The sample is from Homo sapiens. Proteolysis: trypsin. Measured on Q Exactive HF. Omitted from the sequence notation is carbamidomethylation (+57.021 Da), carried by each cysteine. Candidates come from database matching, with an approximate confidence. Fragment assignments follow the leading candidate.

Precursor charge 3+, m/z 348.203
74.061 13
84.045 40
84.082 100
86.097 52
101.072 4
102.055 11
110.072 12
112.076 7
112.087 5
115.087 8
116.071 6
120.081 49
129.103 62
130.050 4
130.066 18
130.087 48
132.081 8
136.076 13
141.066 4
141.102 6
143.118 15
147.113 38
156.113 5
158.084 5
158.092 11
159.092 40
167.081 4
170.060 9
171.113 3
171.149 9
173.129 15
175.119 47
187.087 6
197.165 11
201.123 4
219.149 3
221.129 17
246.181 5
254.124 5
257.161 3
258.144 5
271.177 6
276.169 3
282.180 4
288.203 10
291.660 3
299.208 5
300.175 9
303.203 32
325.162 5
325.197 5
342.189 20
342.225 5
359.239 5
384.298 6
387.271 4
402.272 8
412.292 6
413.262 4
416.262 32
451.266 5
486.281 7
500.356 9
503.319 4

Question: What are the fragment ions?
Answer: 175.119 y1+ +R; 288.203 y2+ +L; 359.239 y3+ +A; 416.262 y4+ +G; 486.281 y8++; 342.189 b3+ +ANR; 271.177 y2-NH3+; 325.162 b3-NH3+; 158.092 a2+; 86.097 imm. L/I; 112.087 imm. R-NH3; 159.092 imm. W

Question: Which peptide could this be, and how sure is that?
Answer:
* ANRVWGALR, probability 0.99
Likely interfering peptide: KIGLETVGVK/3 at m/z 348.55, with 147.113 y1+; 246.181 y2+; 299.208 b3+; 303.203 y3+; 402.272 y4+; 412.292 b4+; 503.319 y5+